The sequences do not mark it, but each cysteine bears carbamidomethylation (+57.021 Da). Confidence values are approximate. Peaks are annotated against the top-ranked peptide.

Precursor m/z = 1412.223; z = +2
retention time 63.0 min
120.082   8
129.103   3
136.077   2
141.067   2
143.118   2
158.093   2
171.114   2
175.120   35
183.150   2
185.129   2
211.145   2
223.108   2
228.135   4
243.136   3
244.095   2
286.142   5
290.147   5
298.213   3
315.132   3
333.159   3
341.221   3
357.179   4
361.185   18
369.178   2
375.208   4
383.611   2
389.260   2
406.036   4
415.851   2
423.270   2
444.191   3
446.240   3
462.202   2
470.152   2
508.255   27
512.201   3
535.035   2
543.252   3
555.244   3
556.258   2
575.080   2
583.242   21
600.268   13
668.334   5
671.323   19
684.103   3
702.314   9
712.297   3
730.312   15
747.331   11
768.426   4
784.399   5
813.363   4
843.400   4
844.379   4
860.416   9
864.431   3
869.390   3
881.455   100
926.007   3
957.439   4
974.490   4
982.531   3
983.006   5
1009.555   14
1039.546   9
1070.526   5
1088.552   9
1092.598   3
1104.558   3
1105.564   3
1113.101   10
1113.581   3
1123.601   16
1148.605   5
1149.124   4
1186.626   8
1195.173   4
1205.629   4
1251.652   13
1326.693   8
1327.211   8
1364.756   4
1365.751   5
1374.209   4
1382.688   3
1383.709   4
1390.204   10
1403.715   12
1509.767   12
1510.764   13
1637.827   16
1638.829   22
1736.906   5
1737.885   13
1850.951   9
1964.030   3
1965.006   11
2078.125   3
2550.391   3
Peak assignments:
175.120  y1 +R
290.147  y2 +D
361.185  y3 +A
508.255  y4 +F
671.323  y5 +Y
784.399  y6 +L
881.455  y7 +P
1009.555  y8 +K
1123.601  y9 +N
1251.652  y10 +Q
1364.756  y11 +I
158.093  y1-NH3
864.431  y7-NH3
243.136  a2
1403.715  prec-NH3^2+
315.132  internal ENA
333.159  internal NAF
341.221  internal LNL
357.179  internal LEN
375.208  internal FLN
446.240  internal NAFL
462.202  internal ENAF
120.082  imm F
136.077  imm Y
1365.751  y11 isotope
Candidate: (+42.01)-DLENAFLNLVQCIQNKPLYFADR
P(correct): 99%
Also possible: none
Backbone bonds with an ion: 11 of 22 | Protein match: Annexin A2 (ANXA2, P07355) | Organism: Homo sapiens | Observed mass: 2822.431 Da

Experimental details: Sample organism: Homo sapiens. MS/MS fragmentation: HCD.